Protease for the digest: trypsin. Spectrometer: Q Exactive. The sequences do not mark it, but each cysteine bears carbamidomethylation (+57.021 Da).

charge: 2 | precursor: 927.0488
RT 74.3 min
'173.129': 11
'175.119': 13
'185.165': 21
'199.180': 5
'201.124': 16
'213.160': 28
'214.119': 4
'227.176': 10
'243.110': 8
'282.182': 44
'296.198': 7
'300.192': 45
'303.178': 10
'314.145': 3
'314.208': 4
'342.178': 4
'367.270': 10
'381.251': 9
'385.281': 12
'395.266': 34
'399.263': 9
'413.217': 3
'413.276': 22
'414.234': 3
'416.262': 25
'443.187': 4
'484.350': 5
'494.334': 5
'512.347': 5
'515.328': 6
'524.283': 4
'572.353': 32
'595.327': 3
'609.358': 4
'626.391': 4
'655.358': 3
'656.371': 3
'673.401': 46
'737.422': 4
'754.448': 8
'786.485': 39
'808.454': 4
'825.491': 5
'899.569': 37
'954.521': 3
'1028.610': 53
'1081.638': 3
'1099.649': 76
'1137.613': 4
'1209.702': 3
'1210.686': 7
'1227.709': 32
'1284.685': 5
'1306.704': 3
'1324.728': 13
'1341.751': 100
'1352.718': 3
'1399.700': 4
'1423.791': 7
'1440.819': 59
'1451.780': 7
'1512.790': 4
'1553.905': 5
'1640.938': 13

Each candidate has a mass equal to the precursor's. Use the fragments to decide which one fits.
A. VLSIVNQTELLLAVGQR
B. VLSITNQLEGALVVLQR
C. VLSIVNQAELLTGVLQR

C; VLSIVNQAELLTGVLQR.

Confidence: 99%
Fragment annotation:
LS-CO internal	173.129
y1	175.119
a2	185.165
LL-CO internal	199.180
LS internal	201.124
b2	213.160
VN internal	214.119
LL internal	227.176
NQ internal	243.110
b3-H2O	282.182
LSI-H2O internal	296.198
b3	300.192
y2	303.178
NQA internal	314.145
LSI internal	314.208
VNQ internal	342.178
a4	385.281
b4-H2O	395.266
VNQA internal	413.217
b4	413.276
SIVN internal	414.234
y3	416.262
NQAE internal	443.187
a5	484.350
b5-H2O	494.334
b5	512.347
y4	515.328
y5	572.353
b6-NH3	609.358
b6	626.391
y6-NH3	656.371
y6	673.401
b7-NH3	737.422
b7	754.448
y7	786.485
b8-NH3	808.454
b8	825.491
y8	899.569
b9	954.521
y9	1028.610
y10-H2O	1081.638
y10	1099.649
y11-H2O	1209.702
y11-NH3	1210.686
y11	1227.709
y12-NH3	1324.728
y12	1341.751
y13-NH3	1423.791
y13	1440.819
y14	1553.905
y15	1640.938